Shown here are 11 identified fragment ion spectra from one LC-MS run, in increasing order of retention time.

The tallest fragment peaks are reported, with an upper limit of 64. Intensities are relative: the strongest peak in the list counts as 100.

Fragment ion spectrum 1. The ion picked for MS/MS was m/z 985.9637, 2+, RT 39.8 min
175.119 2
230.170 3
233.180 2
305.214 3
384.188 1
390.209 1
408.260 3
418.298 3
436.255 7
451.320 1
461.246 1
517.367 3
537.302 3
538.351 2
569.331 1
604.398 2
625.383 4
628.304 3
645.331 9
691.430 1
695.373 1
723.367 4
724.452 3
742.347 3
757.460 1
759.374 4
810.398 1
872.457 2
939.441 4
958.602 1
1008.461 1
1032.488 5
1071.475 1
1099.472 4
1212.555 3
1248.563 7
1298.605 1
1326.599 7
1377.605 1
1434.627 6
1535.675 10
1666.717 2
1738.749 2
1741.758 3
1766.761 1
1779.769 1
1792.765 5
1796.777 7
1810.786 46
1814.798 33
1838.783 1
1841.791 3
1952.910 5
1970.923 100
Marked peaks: 175.119: y1 | 305.214: tag ion | 384.188: int(PSAQ) | 390.209: y3 | 408.260: a1 | 436.255: b1 | 461.246: y4 | 537.302: b2 | 628.304: y6-NH3 | 645.331: y6 | 695.373: a4 | 723.367: b4 | 742.347: y7-NH3 | 759.374: y7 | 810.398: b5 | 872.457: y8 | 939.441: b6 | 1032.488: y9 | 1071.475: a7 | 1099.472: b7 | 1212.555: b8 | 1248.563: y11 | 1298.605: a9 | 1326.599: b9 | 1377.605: y12 | 1434.627: y13 | 1535.675: y14 | 1779.769: b14-NH3 | 1970.923: precursor
Sequence: [TMTpro]-MTGESEC[Carbamidomethyl]LNPSAQSR
Probability: 99%
Lower-ranked matches: none found

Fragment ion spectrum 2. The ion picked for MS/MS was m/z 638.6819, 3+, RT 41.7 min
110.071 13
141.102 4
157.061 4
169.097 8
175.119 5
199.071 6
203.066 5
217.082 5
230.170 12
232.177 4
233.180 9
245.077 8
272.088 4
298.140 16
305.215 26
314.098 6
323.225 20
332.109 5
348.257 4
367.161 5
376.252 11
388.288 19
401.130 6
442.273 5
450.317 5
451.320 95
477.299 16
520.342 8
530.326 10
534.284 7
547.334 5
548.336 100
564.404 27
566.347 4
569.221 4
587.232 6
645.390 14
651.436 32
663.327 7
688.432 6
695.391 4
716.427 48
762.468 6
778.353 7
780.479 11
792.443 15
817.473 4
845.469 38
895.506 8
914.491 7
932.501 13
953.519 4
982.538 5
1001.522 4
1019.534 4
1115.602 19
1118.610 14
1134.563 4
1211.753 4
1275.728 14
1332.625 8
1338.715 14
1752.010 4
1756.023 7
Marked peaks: 141.102: int(AP-CO) | 169.097: int(AP) | 199.071: int(ES-H2O) | 203.066: int(SD) | 217.082: int(ES) | 245.077: int(DE) | 298.140: int(PAE) | 305.215: tag ion | 314.098: int(SDE-H2O) | 332.109: int(SDE) | 348.257: a1 | 376.252: b1 | 451.320: y1 | 477.299: b2 | 520.342: a3 | 530.326: b3-H2O | 548.336: b3 | 564.404: y2 | 587.232: int(PAESSD) | 645.390: b4 | 651.436: y3 | 688.432: a5 | 716.427: b5 | 762.468: y4-H2O | 780.479: y4 | 817.473: a6 | 845.469: b6 | 895.506: y5 | 914.491: b7-H2O | 932.501: b7 | 982.538: y6 | 1001.522: b8-H2O | 1019.534: b8 | 1134.563: b9 | 1332.625: b11-H2O
Sequence: [TMTpro]-ATAPAESSDESIK[TMTpro]
Probability: 99%
Lower-ranked matches: none found

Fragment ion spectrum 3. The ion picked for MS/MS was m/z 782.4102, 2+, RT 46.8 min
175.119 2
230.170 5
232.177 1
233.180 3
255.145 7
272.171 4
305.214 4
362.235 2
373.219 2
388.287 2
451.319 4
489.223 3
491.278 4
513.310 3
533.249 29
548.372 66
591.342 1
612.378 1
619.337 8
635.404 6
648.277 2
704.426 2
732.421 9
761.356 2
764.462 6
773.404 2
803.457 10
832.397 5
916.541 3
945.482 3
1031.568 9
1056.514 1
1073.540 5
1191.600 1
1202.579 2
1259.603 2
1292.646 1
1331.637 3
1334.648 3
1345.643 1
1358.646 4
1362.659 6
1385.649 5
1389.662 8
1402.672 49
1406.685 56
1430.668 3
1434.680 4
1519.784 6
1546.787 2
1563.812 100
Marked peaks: 175.119: y1 | 255.145: y2-NH3 | 272.171: y2 | 305.214: tag ion | 362.235: b1 | 373.219: y3 | 491.278: b2 | 533.249: y4 | 591.342: a3 | 619.337: b3 | 648.277: y5 | 704.426: a4 | 732.421: b4 | 761.356: y6 | 773.404: precursor-H2O++ | 803.457: b5 | 832.397: y7 | 916.541: b6 | 945.482: y8 | 1031.568: b7 | 1056.514: y9-NH3 | 1073.540: y9 | 1191.600: b8 | 1202.579: y10 | 1292.646: b9 | 1563.812: precursor
Sequence: [TMTpro]-GEQIALDC[Carbamidomethyl]TPR
Probability: 99%
Lower-ranked matches: none found

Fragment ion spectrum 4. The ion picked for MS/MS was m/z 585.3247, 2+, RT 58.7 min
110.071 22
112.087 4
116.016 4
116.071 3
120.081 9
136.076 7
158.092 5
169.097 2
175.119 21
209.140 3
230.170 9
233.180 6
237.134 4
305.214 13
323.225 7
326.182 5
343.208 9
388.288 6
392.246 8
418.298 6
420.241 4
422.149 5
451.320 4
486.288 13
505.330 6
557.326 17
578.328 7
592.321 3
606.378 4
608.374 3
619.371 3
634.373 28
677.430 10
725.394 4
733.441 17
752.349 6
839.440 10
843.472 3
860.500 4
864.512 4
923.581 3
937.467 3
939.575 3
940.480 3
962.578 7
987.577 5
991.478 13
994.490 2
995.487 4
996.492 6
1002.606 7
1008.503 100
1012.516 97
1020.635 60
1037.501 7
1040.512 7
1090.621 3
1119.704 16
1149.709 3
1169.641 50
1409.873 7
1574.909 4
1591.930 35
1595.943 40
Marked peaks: 112.087: immonium R-NH3 | 120.081: immonium F | 158.092: y1-NH3 | 175.119: y1 | 305.214: tag ion | 418.298: b1 | 578.328: b2 | 592.321: y5 | 725.394: b3 | 752.349: y6 | 839.440: b4 | 1169.641: precursor
Sequence: [TMTpro]-LC[Carbamidomethyl]FNVGR
Probability: 90%
Lower-ranked matches: none found
Likely also present: [TMTpro]-SIEVPFK[TMTpro]PAR [z=3] - 343.208: y3 | 505.330: b2 | 634.373: b3 | 733.441: b4 | 1409.873: b7

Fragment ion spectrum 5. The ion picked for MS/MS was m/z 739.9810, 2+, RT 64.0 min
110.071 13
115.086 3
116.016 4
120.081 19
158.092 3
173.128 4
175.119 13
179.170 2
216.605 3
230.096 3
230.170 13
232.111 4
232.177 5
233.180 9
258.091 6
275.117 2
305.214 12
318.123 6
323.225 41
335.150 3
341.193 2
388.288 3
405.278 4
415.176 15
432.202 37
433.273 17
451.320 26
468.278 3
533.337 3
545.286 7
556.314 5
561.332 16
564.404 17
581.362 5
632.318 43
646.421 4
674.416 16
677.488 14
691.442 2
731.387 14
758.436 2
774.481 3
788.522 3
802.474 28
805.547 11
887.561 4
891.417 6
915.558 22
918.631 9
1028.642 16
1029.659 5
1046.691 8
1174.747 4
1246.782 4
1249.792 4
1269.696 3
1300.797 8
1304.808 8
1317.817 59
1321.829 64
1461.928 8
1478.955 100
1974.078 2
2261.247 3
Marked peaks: 305.214: tag ion | 405.278: a1 | 433.273: b1 | 451.320: y1 | 533.337: a2 | 561.332: b2 | 564.404: y2 | 646.421: a3 | 674.416: b3 | 677.488: y3 | 774.481: a4 | 788.522: y4-NH3 | 802.474: b4 | 805.547: y4 | 887.561: a5 | 915.558: b5 | 918.631: y5 | 1028.642: b6 | 1029.659: y6-NH3 | 1046.691: y6 | 1478.955: precursor
Sequence: [TMTpro]-QQLQLLK[TMTpro]
Probability: 99%
Lower-ranked matches: none found

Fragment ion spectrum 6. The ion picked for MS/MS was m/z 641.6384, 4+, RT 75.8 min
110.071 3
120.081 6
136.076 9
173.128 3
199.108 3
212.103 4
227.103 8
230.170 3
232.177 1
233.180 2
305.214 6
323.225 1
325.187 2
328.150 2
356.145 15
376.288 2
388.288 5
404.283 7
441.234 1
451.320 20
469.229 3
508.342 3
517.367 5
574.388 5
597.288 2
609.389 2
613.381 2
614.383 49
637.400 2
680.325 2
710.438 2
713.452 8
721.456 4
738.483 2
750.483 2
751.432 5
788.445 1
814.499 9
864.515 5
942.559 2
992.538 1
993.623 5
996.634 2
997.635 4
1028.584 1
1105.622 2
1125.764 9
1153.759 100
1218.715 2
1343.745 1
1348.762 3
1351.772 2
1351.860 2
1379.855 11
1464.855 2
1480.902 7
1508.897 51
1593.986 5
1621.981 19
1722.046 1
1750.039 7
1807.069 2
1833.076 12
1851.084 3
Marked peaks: 120.081: immonium F | 136.076: immonium Y | 199.108: int(PE-CO) | 227.103: int(PE) | 305.214: tag ion | 356.145: int(PEE) | 376.288: a1 | 404.283: b1 | 451.320: y1 | 469.229: int(PEEI) | 517.367: b2 | 574.388: b3 | 597.288: int(PEEIQ) | 614.383: y2 | 637.400: int(GFK[TMTpro]) | 713.452: y3 | 721.456: b4 | 750.483: int(IGFK[TMTpro]) | 788.445: int(K[TMTpro]PEE) | 814.499: y4 | 942.559: y5 | 1125.764: a5 | 1153.759: b5 | 1351.860: a7 | 1379.855: b7 | 1480.902: a8 | 1508.897: b8 | 1593.986: a9 | 1621.981: b9 | 1722.046: a10 | 1750.039: b10 | 1833.076: b11-H2O | 1851.084: b11
Sequence: [TMTpro]-VIGFK[TMTpro]PEEIQTVYK[TMTpro]
Probability: 99%
Lower-ranked matches: none found

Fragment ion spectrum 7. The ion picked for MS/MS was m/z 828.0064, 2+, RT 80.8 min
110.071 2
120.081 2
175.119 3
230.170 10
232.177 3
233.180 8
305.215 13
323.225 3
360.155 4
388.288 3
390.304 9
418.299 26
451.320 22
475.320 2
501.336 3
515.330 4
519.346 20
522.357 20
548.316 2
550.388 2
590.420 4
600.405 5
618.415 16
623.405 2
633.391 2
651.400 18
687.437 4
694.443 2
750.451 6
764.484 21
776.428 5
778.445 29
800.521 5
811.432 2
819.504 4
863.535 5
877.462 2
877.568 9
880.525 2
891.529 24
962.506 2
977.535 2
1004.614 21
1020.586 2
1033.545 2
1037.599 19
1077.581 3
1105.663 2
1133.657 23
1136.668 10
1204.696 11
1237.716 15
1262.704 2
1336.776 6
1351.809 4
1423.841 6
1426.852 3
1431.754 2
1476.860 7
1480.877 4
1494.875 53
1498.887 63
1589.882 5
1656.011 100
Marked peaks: 305.215: tag ion | 390.304: a1 | 418.299: b1 | 451.320: y1 | 501.336: b2-H2O | 519.346: b2 | 522.357: y2 | 590.420: a3 | 600.405: b3-H2O | 618.415: b3 | 633.391: y3-H2O | 651.400: y3 | 750.451: a4 | 764.484: y4 | 778.445: b4 | 863.535: a5 | 877.568: y5 | 891.529: b5 | 1004.614: b6 | 1037.599: y6 | 1105.663: a7 | 1133.657: b7 | 1136.668: y7 | 1204.696: b8 | 1237.716: y8
Sequence: [TMTpro]-LTVC[Carbamidomethyl]ILEAK[TMTpro]
Probability: 99%
Lower-ranked matches: none found
Likely also present: [TMTpro]-GWIDWAATK[TMTpro] [z=2] - 548.316: b2 | 623.405: y3 | 694.443: y4 | 776.428: b4 | 880.525: y5 | 962.506: b5 | 1033.545: b6

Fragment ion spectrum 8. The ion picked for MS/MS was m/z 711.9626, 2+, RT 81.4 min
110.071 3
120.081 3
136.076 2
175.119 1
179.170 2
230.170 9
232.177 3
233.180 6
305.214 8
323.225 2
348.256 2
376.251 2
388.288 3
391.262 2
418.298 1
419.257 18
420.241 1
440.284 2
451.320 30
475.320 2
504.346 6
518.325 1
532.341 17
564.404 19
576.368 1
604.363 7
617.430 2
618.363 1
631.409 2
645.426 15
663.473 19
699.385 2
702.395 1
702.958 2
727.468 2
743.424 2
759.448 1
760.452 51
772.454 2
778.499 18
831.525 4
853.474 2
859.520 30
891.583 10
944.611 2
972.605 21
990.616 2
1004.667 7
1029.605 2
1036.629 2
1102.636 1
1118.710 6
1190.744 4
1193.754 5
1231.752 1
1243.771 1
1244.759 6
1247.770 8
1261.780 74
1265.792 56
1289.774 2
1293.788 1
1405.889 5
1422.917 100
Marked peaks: 305.214: tag ion | 391.262: a1 | 419.257: b1 | 451.320: y1 | 504.346: a2 | 532.341: b2 | 564.404: y2 | 617.430: a3 | 645.426: b3 | 663.473: y3 | 702.958: precursor-H2O++ | 743.424: b4-NH3 | 760.452: b4 | 778.499: y4 | 831.525: a5 | 859.520: b5 | 891.583: y5 | 944.611: a6 | 972.605: b6 | 1004.667: y6 | 1422.917: precursor
Sequence: [TMTpro]-NLLDVIK[TMTpro]
Probability: 99%
Lower-ranked matches: none found

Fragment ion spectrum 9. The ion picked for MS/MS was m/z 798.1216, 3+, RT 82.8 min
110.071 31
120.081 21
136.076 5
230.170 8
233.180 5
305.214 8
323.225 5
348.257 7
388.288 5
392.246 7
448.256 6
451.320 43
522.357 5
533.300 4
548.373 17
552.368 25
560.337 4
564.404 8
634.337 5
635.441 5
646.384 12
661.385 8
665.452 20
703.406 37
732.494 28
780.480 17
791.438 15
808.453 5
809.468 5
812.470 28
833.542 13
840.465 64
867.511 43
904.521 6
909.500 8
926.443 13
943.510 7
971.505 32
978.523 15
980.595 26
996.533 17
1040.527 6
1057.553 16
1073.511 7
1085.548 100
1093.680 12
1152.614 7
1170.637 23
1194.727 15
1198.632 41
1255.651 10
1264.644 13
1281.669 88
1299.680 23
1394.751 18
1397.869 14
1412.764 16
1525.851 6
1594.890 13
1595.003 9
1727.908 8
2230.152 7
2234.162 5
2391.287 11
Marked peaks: 110.071: immonium H | 305.214: tag ion | 451.320: y1 | 533.300: b3 | 552.368: y2 | 646.384: b4 | 665.452: y3 | 703.406: b5 | 780.480: y4 | 812.470: a6 | 840.465: b6 | 867.511: y5 | 943.510: a7 | 971.505: b7 | 980.595: y6 | 1057.553: a8 | 1085.548: b8 | 1093.680: y7 | 1170.637: a9 | 1194.727: y8 | 1198.632: b9 | 1281.669: b10-H2O | 1299.680: b10 | 1394.751: b11-H2O | 1412.764: b11 | 1525.851: b12 | 1727.908: b14
Sequence: [TMTpro]-NGGLGHMNITLLSDLTK[TMTpro]
Probability: 99%
Lower-ranked matches: none found

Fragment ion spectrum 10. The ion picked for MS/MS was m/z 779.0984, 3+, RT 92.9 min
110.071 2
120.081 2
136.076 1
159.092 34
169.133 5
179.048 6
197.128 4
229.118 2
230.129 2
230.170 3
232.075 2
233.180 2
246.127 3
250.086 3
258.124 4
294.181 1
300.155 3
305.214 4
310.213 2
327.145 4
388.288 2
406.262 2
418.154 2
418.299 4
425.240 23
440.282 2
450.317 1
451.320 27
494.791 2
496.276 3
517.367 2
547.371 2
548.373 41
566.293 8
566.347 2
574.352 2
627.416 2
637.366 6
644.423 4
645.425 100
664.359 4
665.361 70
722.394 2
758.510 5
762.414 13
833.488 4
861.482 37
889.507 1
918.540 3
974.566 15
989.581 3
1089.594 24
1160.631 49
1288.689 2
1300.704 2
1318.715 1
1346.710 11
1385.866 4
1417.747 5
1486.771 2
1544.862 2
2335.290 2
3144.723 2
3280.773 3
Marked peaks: 159.092: immonium W | 169.133: int(VP-CO) | 197.128: int(VP) | 229.118: int(LD) | 230.129: int(AW-CO) | 232.075: int(AC[Carbamidomethyl]) | 258.124: int(AW) | 300.155: int(LDA) | 305.214: tag ion | 310.213: int(PVL) | 406.262: b1 | 418.154: int(WAC[Carbamidomethyl]) | 425.240: int(PVLD) | 451.320: y1 | 496.276: int(PVLDA) | 548.373: y2 | 566.293: b2 | 627.416: y3-H2O | 637.366: a3 | 645.425: y3 | 665.361: b3 | 758.510: y4 | 762.414: b4 | 833.488: a5 | 861.482: b5 | 918.540: y5 | 974.566: b6 | 989.581: y6 | 1089.594: b7 | 1160.631: b8 | 1318.715: a9 | 1346.710: b9 | 1417.747: b10 | 2335.290: precursor
Sequence: [TMTpro]-TC[Carbamidomethyl]VPVLDAWAC[Carbamidomethyl]LPPK[TMTpro]
Probability: 99%
Lower-ranked matches: none found

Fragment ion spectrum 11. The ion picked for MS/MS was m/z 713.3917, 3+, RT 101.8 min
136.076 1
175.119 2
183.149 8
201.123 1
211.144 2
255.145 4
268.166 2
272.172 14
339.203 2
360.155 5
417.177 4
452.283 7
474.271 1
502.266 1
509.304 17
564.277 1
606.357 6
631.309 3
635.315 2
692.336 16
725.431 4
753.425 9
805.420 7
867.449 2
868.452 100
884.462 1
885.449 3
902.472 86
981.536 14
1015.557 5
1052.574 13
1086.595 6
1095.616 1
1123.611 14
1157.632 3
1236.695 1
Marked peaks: 136.076: immonium Y | 175.119: y1 | 183.149: int(IP-CO) | 211.144: int(IP) | 255.145: y2-NH3 | 268.166: int(PIG) | 272.172: y2 | 339.203: int(PIGA) | 360.155: int(PFD) | 417.177: int(GPFD) | 452.283: b1 | 502.266: int(PIGAY) | 509.304: b2 | 564.277: y4 | 606.357: b3 | 631.309: int(PIGAYE) | 635.315: y5 | 692.336: y6 | 725.431: a4 | 753.425: b4 | 805.420: y7 | 868.452: b5 | 884.462: y8-H2O | 885.449: y8-NH3 | 902.472: y8 | 981.536: b6 | 1015.557: y9 | 1052.574: b7 | 1086.595: y10 | 1095.616: a8 | 1123.611: b8 | 1157.632: y11 | 1236.695: b9
Sequence: [TMTpro]-FGPFDLAAIPIGAYEPR
Probability: 99%
Lower-ranked matches: none found

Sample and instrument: Species sampled: Rattus norvegicus. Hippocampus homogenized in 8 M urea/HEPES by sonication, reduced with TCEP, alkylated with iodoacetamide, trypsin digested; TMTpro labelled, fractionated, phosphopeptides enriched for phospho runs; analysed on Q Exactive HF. The protease here was trypsin. Note that the instrument was Q Exactive HF.